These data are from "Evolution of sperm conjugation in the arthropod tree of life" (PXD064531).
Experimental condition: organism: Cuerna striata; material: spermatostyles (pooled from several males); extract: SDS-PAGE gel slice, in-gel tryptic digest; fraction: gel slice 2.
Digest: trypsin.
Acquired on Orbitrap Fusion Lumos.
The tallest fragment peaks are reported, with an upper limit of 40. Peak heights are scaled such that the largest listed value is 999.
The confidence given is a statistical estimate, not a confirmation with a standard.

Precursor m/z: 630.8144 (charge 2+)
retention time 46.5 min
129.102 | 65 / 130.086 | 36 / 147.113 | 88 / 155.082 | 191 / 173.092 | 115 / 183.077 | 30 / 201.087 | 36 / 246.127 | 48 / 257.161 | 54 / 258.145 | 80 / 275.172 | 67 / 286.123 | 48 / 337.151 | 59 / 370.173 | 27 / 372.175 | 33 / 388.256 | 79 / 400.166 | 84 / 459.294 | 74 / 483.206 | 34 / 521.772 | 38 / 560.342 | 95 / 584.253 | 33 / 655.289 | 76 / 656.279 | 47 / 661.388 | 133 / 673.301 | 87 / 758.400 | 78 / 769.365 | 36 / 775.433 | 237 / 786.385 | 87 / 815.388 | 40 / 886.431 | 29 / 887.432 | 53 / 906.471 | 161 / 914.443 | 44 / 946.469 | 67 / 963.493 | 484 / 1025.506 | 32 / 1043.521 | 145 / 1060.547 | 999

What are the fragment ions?
1060.55 y10, 963.49 y9, 775.43 y7, 155.08 int PG, 906.47 y8, 1043.52 y10-NH3, 661.39 y6, 173.09 a2, 560.34 y5, 147.11 y1, 400.17 int PGMN, 258.15 y2-NH3, 388.26 y3, 758.40 y7-NH3, 459.29 y4, 275.17 y2, 946.47 y9-NH3, 129.10 y1-H2O, 337.15 b4-H2O, 257.16 y2-H2O, 286.12 int PGM, 521.77 y10-H2O(2+), 130.09 y1-NH3, 201.09 b2, 183.08 b2-H2O

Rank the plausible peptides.
* EAPGMNTTALQK, probability 99%

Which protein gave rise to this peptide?
Succinate dehydrogenase [ubiquinone] iron-sulfur subunit, mitochondrial (g.18383, A0A1B6GN00, Cuerna arida), residues 240 to 251 (other genes whose proteins hold it: 1).

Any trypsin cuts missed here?
The peptide contains none.

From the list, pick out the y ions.
y1, y2, y3, y4, y5, y6, y7, y8, y9 and y10.

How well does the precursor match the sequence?
The mass error is -3.0 ppm, as the calculated m/z is 630.8163.